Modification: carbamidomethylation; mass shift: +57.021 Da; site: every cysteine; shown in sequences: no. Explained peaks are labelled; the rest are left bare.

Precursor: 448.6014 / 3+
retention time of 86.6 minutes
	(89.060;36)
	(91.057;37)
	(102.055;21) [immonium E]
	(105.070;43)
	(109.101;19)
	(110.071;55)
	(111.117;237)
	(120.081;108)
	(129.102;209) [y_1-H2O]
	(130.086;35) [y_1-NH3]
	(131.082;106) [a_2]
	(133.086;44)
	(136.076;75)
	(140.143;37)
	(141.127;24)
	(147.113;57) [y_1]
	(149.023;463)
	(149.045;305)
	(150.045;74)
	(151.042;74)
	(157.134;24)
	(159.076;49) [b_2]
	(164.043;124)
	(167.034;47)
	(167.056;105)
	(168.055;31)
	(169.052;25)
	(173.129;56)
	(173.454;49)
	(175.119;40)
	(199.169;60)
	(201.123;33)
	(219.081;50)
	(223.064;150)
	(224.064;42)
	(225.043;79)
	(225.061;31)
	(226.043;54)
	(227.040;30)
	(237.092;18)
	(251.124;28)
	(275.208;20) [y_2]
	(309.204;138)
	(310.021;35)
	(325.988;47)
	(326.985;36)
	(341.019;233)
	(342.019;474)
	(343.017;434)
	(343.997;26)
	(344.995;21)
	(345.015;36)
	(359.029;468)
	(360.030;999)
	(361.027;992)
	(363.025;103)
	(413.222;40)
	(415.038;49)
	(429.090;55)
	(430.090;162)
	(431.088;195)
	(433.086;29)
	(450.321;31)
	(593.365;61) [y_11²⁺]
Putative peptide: SAAEADKLAIVKK [0.90]
Modified residues: none; Chemical formula: C59H106N16O19; Backbone bonds with an ion: 3 of 12; Measured neutral mass: 1342.782 Da

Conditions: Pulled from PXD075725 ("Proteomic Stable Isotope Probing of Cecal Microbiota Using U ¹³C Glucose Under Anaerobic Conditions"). The sample: organism: mouse cecal microbiota; treatment: 100% U-13C glucose labelling; medium: deoxygenated M9 medium with 0.3 g/L sodium thioglycolate; setting: anaerobic incubation. Peptides were produced with trypsin as the protease. Spectra from Orbitrap Fusion Lumos, fragmentation method HCD.